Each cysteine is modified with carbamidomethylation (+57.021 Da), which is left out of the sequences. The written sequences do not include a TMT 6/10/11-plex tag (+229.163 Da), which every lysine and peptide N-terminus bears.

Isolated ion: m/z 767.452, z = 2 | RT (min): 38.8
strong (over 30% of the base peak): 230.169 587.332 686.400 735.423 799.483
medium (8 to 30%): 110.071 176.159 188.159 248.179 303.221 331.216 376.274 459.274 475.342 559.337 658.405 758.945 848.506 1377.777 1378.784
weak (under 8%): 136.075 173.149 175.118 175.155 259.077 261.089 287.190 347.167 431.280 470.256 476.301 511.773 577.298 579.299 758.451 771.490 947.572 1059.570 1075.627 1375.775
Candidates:
1. TQQVIPM[+31.9898]VK (confidence 0.90)
PTMs: dioxidation on M7
Elemental formula: C62[13C]8H122N14[15N]2O19S
Backbone bonds with an ion: 7 of 8
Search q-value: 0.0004
Protein: Granzyme B(G,H) (Gzmb, P04187)
Protein positions: 85-93
Protein's organism: Mus musculus
Neutral mass: 1532.889 Da
Annotated peaks:
230.169	tag ion
261.089	PM[+31.9898] internal
303.221	a1
331.216	b1
376.274	y1
431.280	a2
459.274	b2
475.342	y2
559.337	a3
587.332	b3
658.405	a4
686.400	b4
735.423	y4
758.451	p-18^2
758.945	p-17^2
771.490	a5
799.483	b5
848.506	y5
947.572	y6
1059.570	b7
1075.627	y7

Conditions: In terms of species, the sample is from Mus musculus. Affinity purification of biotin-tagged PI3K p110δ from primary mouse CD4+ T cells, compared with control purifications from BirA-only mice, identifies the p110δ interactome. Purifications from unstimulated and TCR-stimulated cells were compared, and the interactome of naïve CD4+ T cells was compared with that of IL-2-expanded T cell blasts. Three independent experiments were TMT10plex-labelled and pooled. Recorded for this sample: material: CD4+ T cell blasts; extract: streptavidin affinity purification; mixed: p110δ-AviTag vs control pull-down, unstimulated vs TCR-stimulated. Proteins were cut into peptides with trypsin. Which instrument and fragmentation? Q Exactive Plus and HCD.